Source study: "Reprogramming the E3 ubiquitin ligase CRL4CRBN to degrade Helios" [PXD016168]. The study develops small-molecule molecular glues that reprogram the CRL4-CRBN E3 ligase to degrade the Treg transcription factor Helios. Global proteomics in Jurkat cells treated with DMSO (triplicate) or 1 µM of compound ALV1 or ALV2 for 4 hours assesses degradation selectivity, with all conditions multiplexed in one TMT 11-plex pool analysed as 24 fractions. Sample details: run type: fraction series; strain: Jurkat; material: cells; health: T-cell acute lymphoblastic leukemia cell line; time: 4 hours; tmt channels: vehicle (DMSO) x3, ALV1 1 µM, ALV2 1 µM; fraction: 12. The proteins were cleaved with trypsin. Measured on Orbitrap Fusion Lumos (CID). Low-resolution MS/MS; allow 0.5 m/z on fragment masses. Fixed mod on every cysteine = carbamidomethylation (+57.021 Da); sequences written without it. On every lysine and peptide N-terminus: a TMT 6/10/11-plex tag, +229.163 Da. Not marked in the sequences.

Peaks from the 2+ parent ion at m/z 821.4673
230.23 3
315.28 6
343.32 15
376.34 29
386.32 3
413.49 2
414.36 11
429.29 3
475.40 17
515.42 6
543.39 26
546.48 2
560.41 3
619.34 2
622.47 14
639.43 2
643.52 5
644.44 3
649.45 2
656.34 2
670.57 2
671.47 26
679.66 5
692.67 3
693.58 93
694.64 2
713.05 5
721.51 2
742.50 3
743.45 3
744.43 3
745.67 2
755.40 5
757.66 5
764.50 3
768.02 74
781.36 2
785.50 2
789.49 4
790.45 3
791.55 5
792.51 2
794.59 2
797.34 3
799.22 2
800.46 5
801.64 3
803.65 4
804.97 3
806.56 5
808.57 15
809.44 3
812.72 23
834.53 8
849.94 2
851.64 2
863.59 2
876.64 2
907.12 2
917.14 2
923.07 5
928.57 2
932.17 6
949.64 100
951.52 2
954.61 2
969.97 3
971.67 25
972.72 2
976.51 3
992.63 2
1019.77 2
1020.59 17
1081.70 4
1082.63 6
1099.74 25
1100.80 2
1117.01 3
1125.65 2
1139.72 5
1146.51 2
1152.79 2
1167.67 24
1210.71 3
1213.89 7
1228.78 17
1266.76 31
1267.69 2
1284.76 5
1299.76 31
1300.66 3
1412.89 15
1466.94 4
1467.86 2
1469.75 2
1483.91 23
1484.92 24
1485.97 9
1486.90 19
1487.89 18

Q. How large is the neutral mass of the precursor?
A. The expression (m/z − 1.00728) × 2 evaluates to 1640.920 Da.

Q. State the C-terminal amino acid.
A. It is lysine (K).

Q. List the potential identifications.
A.
1. LAEQYDAFVK, 99%

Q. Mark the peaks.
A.
  376.34 y1
  475.40 y2
  622.47 y3
  693.58 y4
  808.57 y5
  971.67 y6
  1099.74 y7
  1228.78 y8
  1299.76 y9
  343.32 b1
  414.36 b2
  543.39 b3
  671.47 b4
  834.53 b5
  949.64 b6
  1020.59 b7
  1167.67 b8
  1266.76 b9
  791.55 y5-NH3
  1081.70 y7-H2O
  1082.63 y7-NH3
  1210.71 y8-H2O
  315.28 a1
  386.32 a2
  515.42 a3
  643.52 a4
  806.56 a5
  992.63 a7
  1139.72 a8
  812.72 precursor-H2O 2+
  694.64 y4 isotope
  792.51 y5-NH3 isotope
  809.44 y5 isotope
  972.72 y6 isotope
  1100.80 y7 isotope
  1267.69 b9 isotope
  1300.66 y9 isotope